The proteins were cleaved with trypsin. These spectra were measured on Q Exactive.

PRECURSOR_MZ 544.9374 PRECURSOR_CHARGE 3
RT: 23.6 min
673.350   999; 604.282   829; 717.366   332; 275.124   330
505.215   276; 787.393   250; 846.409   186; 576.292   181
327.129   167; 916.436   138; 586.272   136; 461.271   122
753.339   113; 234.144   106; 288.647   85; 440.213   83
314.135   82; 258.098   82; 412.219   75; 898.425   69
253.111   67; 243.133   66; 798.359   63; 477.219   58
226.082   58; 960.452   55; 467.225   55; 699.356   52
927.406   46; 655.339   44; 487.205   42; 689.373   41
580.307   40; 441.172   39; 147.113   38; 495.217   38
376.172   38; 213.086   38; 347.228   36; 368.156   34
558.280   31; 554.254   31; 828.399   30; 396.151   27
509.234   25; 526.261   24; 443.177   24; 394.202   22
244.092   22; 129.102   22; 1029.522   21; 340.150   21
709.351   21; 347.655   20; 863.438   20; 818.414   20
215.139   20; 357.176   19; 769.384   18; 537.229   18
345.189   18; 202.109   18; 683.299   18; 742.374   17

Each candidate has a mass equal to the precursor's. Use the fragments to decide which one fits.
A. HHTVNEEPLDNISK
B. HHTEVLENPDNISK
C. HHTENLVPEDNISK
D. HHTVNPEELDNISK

Result: B, HHTEVLENPDNISK.

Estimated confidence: very high, 99%
Peaks accounted for: 129.102 [y1-H2O]; 147.113 [y1]; 213.086 [int PD]; 215.139 [int LE-CO]; 226.082 [int EN-H2O]; 234.144 [y2]; 243.133 [int LE]; 244.092 [int EN]; 253.111 [b4^2+]; 275.124 [b2]; 327.129 [int NPD]; 347.228 [y3]; 357.176 [int LEN]; 368.156 [int HTE]; 376.172 [b3]; 394.202 [y7^2+]; 440.213 [int PDNI]; 441.172 [int NPDN]; 461.271 [y4]; 467.225 [int HTEV]; 477.219 [a4]; 487.205 [b4-H2O]; 505.215 [b4]; 576.292 [y5]; 586.272 [b5-H2O]; 604.282 [b5]; 655.339 [y6-H2O]; 673.350 [y6]; 689.373 [a6]; 699.356 [b6-H2O]; 717.366 [b6]; 769.384 [y7-H2O]; 787.393 [y7]; 818.414 [a7]; 828.399 [b7-H2O]; 846.409 [b7]; 898.425 [y8-H2O]; 916.436 [y8]; 960.452 [b8]; 1029.522 [y9]